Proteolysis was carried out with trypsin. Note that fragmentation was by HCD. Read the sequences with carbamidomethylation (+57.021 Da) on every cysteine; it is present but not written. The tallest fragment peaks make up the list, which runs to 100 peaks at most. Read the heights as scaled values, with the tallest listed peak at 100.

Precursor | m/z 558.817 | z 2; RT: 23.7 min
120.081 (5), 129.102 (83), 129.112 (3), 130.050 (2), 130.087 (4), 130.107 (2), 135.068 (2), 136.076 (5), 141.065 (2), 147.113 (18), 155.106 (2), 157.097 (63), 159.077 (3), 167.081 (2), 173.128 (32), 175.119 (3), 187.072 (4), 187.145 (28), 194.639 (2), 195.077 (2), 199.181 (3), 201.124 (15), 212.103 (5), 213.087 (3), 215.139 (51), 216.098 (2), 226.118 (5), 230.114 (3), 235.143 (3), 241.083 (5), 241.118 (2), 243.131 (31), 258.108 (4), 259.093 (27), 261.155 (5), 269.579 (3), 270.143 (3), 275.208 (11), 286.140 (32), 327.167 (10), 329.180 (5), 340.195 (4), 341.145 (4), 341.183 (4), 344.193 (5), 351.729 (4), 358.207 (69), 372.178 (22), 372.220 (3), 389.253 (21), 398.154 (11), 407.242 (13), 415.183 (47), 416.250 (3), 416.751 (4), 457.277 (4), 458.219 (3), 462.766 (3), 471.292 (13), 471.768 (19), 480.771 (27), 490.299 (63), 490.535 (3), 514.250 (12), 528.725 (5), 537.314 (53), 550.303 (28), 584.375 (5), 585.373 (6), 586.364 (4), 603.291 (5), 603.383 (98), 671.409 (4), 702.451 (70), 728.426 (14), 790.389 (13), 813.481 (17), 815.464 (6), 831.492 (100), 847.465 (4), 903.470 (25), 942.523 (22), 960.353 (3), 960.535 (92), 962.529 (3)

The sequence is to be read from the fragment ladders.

The precursor ion (m/z 558.817, charge 2+) has a neutral mass of 1115.619 Da.

y series | from C-terminus | start H2O + H+ (19.018):
y1 147.113: +128.095 = K
y2 275.208: +128.095 = K
y3 389.253: +114.045 = N
y4 490.299: +101.046 = T
y5 603.383: +113.084 = L/I
y6 702.451: +99.068 = V
y7 831.492: +129.041 = E
y8 960.535: +129.043 = E
From: last y ion; to: whole peptide (MH+); difference: 156.09 = tentatively R, or G + V, order unknown

The b ladder begins at 1.007 (a proton) and is read from the N-terminus:
b 157.097: +156.090 = tentatively R, or G + V, order unknown
b 286.140: +129.043 = E
b 415.183: +129.043 = E
b 514.250: +99.067 = V

That gives <156.090>EEVLTNKK; these steps do not settle the rest. L = Leu or Ile.

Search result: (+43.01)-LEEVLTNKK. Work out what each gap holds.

(+43.01)-L weighs 156.090, for the gap of 156.090.
Total: 1115.619 Da calculated, 1115.619 Da from the precursor.

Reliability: 99%
Interpreted peaks: 147.11 = y1; 275.21 = y2; 389.25 = y3; 490.30 = y4; 603.38 = y5; 702.45 = y6; 351.73 = y6²⁺; 831.49 = y7; 416.25 = y7²⁺; 960.54 = y8; 480.77 = y8²⁺; 157.10 = b1; 286.14 = b2; 415.18 = b3; 514.25 = b4; 130.09 = y1-NH3; 372.22 = y3-NH3; 585.37 = y5-H2O; 813.48 = y7-H2O; 407.24 = y7-H2O²⁺; 942.52 = y8-H2O; 471.77 = y8-H2O²⁺; 129.10 = a1; 550.30 = precursor-NH3²⁺; 187.15 = int. LT-CO; 215.14 = int. LT; 216.10 = int. TN; 241.08 = int. EE-H2O; 259.09 = int. EE; 329.18 = int. LTN; 344.19 = int. TNK; 457.28 = int. LTNK